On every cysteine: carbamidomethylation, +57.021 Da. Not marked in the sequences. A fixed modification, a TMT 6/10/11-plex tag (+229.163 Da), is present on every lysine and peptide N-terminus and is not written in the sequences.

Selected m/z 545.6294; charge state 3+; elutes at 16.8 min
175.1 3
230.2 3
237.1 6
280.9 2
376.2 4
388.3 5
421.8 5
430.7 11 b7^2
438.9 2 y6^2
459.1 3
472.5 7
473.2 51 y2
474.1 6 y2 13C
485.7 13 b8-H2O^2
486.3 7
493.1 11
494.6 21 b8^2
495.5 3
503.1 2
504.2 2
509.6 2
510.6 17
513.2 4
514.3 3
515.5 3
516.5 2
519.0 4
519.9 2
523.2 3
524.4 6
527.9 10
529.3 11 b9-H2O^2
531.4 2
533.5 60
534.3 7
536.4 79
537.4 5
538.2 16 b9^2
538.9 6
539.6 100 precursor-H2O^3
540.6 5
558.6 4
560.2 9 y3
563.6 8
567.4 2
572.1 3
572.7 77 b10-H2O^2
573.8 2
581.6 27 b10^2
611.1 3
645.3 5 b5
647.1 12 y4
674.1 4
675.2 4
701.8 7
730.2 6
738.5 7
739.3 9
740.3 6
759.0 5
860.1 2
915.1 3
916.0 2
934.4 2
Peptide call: SSPSGNTQSSPK
Posterior probability: 0.99
PTMs: only the fixed ones; Formula: C62[13C]8H117N17[15N]2O25; Calculated mass: 1633.8677 Da; Share of listed intensity explained: 50%; From protein: B-cell CLL/lymphoma 9 protein (Bcl9, Q9D219); Residues: 10-21; Species: Mus musculus

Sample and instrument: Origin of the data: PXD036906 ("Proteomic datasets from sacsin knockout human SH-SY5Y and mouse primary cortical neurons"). The sample material stems from Mus musculus. The digest was prepared with trypsin. Which fragmentation method? CID. Fragment tolerance: 0.5 m/z.